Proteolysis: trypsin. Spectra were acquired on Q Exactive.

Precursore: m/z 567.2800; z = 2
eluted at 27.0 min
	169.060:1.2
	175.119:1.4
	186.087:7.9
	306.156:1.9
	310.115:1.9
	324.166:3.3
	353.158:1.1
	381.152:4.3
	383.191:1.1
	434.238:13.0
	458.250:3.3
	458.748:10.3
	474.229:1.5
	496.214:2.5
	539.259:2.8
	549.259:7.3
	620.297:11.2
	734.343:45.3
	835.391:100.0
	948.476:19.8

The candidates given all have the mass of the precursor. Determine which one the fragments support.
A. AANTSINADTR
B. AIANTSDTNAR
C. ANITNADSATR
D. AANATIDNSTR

Option C: ANITNADSATR.

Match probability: 0.99
Labelled peaks: y8 = 835.39; y7 = 734.34; y9 = 948.48; y4 = 434.24; y6 = 620.30; b2 = 186.09; y5 = 549.26; y1 = 175.12; b2-17 = 169.06; b4-17 = 383.19